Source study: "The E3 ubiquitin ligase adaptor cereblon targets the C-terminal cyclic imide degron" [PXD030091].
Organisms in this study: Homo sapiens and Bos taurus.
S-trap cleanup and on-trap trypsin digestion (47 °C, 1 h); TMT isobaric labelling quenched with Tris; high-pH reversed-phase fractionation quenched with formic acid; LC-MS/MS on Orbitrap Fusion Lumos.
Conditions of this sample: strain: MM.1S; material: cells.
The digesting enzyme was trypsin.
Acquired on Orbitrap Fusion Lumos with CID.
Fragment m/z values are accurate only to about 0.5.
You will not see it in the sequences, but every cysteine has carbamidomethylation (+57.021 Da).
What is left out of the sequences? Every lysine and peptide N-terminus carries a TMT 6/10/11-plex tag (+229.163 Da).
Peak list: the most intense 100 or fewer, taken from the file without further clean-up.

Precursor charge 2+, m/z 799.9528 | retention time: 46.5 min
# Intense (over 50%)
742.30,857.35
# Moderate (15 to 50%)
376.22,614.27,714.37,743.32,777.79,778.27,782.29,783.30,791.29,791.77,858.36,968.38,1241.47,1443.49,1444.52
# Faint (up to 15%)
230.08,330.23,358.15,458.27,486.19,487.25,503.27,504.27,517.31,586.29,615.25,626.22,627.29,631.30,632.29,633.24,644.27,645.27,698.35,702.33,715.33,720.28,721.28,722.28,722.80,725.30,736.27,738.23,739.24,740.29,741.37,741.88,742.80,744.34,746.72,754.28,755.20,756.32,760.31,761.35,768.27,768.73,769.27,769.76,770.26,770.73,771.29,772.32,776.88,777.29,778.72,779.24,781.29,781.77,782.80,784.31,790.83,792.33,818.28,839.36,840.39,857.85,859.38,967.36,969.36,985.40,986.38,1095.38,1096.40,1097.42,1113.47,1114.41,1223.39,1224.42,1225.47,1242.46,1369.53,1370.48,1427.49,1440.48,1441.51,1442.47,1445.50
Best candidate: QQQQPQQQK
Assignment confidence: 0.99
Monoisotopic mass: 1597.8942 Da
Mass error: -2.0 ppm
Matched intensity: 41%
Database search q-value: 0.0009
Precursor neutral mass: 1597.891 Da
Peak annotations: y5+ = 857.35 | b4+ = 742.30 | b3+ = 614.27 | y6-NH3+ = 968.38 | y8+ = 1241.47 | y1+ = 376.22 | b2+ = 486.19 | b6+ = 967.36 | y6+ = 985.40 | b1+ = 358.15 | y3+ = 632.29 | b7+ = 1095.38 | b8+ = 1223.39 | y2+ = 504.27 | prec-H2O++ = 790.83 | y7+ = 1113.47 | y8+ M+1 = 1242.46 | y6-NH3+ M+1 = 969.36 | a3+ = 586.29 | y4+ = 760.31 | y5-NH3+ = 840.39 | y6+ M+1 = 986.38 | b4-NH3+ = 725.30 | y7+ M+1 = 1114.41 | a1+ = 330.23 | y3+ M+1 = 633.24 | a2+ = 458.27 | b5+ = 839.36